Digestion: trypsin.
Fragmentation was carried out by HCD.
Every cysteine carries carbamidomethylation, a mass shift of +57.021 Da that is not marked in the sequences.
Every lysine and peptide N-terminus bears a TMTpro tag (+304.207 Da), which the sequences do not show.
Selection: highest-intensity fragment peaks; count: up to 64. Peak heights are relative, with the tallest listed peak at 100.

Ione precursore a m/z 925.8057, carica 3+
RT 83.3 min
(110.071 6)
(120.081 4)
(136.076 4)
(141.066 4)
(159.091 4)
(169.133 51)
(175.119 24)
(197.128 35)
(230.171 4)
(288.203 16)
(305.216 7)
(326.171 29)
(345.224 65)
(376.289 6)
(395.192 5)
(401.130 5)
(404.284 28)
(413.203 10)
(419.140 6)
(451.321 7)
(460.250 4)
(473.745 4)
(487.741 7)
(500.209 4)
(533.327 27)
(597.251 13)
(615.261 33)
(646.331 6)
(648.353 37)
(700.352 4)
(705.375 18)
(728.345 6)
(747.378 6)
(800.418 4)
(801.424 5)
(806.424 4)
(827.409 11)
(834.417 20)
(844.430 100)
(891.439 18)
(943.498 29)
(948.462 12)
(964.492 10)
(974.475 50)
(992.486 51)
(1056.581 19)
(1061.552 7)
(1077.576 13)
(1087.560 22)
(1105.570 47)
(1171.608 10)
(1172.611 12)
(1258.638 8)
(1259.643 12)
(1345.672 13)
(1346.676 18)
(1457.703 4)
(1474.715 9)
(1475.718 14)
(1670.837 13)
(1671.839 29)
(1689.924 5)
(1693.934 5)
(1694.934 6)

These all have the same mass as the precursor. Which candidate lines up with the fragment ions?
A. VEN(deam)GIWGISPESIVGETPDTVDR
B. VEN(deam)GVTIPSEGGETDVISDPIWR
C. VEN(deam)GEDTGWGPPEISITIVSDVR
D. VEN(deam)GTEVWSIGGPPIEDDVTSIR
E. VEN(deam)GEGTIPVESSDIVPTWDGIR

Choice E, VEN(deam)GEGTIPVESSDIVPTWDGIR. The counts of b and y ions that match are 6 for A, 5 for B, 6 for C, 7 for D and 22 for E.

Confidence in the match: 99%
Peak assignments:
| m/z | ion |
|---|---|
| 844.430 | y7 |
| 345.224 | y3 |
| 992.486 | b7 |
| 169.133 | internal PV-CO |
| 974.475 | b7-H2O |
| 1105.570 | b8 |
| 648.353 | b3 |
| 197.128 | internal PV |
| 615.261 | internal PVESSD |
| 326.171 | internal PVE |
| 943.498 | y8 |
| 404.284 | b1 |
| 533.327 | b2 |
| 175.119 | y1 |
| 1087.560 | b8-H2O |
| 834.417 | b5 |
| 1056.581 | y9 |
| 705.375 | b4 |
| 891.439 | b6 |
| 1346.676 | y12 13C |
| 288.203 | y2 |
| 1475.718 | y13 13C |
| 1345.672 | y12 |
| 1077.576 | a8 |
| 1670.837 | y15 |
| 1259.643 | y11 13C |
| 1172.611 | y10 13C |
| 827.409 | y7-NH3 |
| 1171.608 | y10 |
| 413.203 | internal PVES |
| 964.492 | a7 |
| 1474.715 | y13 |
| 1258.638 | y11 |
| 305.216 | intact tag |
| 747.378 | y6 |
| 376.289 | a1 |
| 419.140 | internal ESSD |
| 646.331 | y5 |
| 460.250 | y4 |
| 1457.703 | y13-NH3 |
| 159.091 | imm(W) |
| 806.424 | a5 |